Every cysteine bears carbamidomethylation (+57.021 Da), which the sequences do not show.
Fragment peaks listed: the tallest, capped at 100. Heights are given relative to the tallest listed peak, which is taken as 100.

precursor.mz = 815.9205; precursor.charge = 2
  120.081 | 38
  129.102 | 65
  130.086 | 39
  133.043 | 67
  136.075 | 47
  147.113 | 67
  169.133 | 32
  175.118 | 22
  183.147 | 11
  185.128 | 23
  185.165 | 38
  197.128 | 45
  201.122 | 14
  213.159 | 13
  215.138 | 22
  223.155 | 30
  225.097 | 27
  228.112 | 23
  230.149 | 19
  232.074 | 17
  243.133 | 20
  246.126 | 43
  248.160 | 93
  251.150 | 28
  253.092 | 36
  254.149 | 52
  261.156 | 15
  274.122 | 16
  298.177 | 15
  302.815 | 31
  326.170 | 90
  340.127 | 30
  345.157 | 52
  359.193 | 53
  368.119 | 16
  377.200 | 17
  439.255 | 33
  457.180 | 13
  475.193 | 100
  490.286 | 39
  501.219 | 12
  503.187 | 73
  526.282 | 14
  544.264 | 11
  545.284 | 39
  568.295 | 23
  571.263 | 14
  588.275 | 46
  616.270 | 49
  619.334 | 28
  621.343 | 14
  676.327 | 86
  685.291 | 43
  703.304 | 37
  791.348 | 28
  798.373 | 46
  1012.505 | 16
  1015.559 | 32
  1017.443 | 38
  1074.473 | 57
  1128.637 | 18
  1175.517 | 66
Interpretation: YSDHISLPVEIETK
Confidence in the match: high
PTMs: none
Calculated monoisotopic mass: 1629.8250 Da
Backbone bonds with an ion: 8 of 13
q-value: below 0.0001
Source protein: Chaperone protein HtpG (htpG, B4F1Q3)
Residues whose order the peaks leave open: Y1-H4, L7-V9
Peak labels:
129.102 y1-H2O
130.086 y1-NH3
136.075 Imm-Y
147.113 y1
230.149 y2-H2O
248.160 y2
298.177 internal SLP
326.170 internal PVE
340.127 internal SDH
359.193 y3-H2O
377.200 y3
439.255 internal LPVE
475.193 a4
490.286 y4
503.187 b4
568.295 internal PVEIE
588.275 a5
616.270 b5
619.334 y5
685.291 b6-H2O
703.304 b6
798.373 b7-H2O
1012.505 b9
1015.559 y9
1128.637 y10

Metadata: Species listed for the study: Candida albicans and Proteus mirabilis HI4320. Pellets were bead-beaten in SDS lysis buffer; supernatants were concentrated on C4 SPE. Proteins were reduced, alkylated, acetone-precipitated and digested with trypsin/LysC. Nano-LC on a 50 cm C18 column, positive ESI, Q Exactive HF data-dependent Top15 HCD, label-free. Sample details: strain: HI4320; medium: KBM cell culture medium; treatment: none (unconditioned medium); time: 5 h. The peptides result from digestion with trypsin. The spectra were recorded on Q Exactive HF.